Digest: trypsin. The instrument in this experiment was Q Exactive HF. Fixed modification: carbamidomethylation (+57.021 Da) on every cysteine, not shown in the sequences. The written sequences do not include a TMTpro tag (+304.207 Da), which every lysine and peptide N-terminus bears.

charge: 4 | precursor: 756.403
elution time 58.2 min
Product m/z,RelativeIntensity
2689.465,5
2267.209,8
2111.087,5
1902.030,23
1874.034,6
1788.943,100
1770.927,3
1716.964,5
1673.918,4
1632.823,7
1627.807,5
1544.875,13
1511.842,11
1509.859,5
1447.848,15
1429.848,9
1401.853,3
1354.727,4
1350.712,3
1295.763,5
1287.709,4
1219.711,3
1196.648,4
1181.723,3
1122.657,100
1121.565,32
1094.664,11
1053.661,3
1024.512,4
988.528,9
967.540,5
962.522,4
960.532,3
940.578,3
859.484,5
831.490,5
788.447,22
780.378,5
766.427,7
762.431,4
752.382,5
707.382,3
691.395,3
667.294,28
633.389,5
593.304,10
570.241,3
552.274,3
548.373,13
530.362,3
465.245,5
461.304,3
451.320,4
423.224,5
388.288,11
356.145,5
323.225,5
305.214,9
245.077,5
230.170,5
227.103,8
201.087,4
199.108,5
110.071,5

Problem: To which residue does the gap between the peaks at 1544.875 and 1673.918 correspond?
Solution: The gap comes to 129.043. The residue that fits is glutamate (E), residue mass 129.043.

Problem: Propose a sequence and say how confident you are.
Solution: CQPKPPIDEDLPEEKAED
Est. probability: 99%

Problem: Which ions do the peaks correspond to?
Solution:
ion	m/z
y4	766.427
y6	1024.512
y7	1121.565
b1	465.245
b2	593.304
b4	1122.657
b5	1219.711
b7	1429.848
b8	1544.875
b9	1673.918
b10	1788.943
b11	1902.030
b15	2689.465
y2-H2O	245.077
b10-H2O	1770.927
b13-NH3	2111.087
a4	1094.664
a7	1401.853
a11	1874.034
int(PE-CO)	199.108
int(AE)	201.087
int(PE)	227.103
int(PEE)	356.145
int(PPID)	423.224
int(PK)	530.362
int(PIDED)	570.241
int(EKA)	633.389
int(PPIDED)	667.294
int(EEK)	691.395
int(EEKA)	762.431
int(PEEK)	788.447
int(PEEKA)	859.484
int(PEEKAE)	988.528
whole tag	305.214

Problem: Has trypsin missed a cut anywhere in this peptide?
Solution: Cleavage did not occur after K15; the total is 1.

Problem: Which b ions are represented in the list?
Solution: b1, b2, b4, b5, b7, b8, b9, b10, b11 and b15.